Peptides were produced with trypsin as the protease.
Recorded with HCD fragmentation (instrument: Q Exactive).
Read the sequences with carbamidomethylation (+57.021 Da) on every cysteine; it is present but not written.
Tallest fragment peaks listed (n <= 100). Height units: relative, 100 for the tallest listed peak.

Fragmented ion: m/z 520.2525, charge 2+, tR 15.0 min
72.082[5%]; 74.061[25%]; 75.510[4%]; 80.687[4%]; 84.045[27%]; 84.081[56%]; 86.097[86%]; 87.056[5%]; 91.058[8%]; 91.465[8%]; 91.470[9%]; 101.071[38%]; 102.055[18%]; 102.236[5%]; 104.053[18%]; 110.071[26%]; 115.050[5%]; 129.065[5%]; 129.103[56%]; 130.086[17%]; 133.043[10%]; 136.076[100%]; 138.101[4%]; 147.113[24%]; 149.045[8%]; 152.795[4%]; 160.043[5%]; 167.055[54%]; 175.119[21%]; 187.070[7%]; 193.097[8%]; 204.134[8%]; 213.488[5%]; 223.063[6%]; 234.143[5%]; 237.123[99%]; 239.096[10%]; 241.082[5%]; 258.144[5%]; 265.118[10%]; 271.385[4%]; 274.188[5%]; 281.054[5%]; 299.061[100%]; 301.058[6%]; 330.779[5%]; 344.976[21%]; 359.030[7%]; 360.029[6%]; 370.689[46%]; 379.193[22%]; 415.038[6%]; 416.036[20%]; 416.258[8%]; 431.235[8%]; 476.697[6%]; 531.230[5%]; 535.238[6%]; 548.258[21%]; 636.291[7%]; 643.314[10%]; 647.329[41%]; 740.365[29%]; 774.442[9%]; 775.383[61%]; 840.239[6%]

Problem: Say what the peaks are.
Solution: 175.12 is y1 +R, 274.19 is y2 +V, 548.26 is y4 +CN, 647.33 is y5 +V, 775.38 is y6 +Q, 265.12 is b2 +TY, 531.23 is y4-NH3, 74.06 is a1, 237.12 is a2, 72.08 is immonium V, 84.05 is immonium Q-NH3, 87.06 is immonium N, 101.07 is immonium Q, 133.04 is immonium C(cam), 136.08 is immonium Y

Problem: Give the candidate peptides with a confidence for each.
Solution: TYQVCNVR
Match confidence: secure, 99%

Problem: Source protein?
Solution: Ephrin type-B receptor 3 (EPHB3, P54753), residues 77 to 84.